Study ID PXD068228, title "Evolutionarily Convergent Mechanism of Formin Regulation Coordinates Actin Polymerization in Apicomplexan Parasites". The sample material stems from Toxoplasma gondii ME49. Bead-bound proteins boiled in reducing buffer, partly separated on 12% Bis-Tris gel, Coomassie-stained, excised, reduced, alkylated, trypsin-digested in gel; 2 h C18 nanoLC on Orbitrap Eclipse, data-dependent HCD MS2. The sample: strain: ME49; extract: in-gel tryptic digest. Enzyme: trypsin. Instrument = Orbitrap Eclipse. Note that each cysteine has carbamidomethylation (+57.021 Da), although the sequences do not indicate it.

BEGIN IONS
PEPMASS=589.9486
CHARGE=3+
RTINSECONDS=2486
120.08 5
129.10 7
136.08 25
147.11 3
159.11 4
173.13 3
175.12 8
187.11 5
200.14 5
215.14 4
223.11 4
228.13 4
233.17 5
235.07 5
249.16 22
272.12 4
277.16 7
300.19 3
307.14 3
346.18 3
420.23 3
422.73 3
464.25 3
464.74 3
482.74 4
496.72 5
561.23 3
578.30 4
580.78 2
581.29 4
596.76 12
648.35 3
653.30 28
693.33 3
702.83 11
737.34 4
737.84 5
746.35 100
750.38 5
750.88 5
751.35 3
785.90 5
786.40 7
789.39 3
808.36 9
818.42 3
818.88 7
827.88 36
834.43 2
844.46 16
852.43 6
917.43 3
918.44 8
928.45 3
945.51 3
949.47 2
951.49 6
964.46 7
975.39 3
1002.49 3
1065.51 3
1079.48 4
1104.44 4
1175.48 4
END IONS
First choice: IYSVLAECEEENRR - 99%
Mods: only the fixed ones
Chemical formula: C73H118N22O27S
Calculated mass: 1766.8257 Da
Precursor mass error: -1.0 ppm
Matched intensity: 62%
Backbone bonds with an ion: 7 of 13
Species: Toxoplasma gondii
Assigned peaks:
- y1, 175.12
- y7^2, 496.72
- y9^2, 596.76
- y10^2, 653.30
- y11^2, 702.83
- y12^2, 746.35
- y13^2, 827.88
- b2, 277.16
- y7-17, 975.39
- y8-17, 1104.44
- y9-17, 1175.48
- y12-18^2, 737.34
- y12-17^2, 737.84
- y13-18^2, 818.88
- b3-18, 346.18
- b8-18, 918.44
- a2, 249.16
- int(SV-28), 159.11
- int(SV), 187.11
- int(SVL), 300.19
- imm. Y, 136.08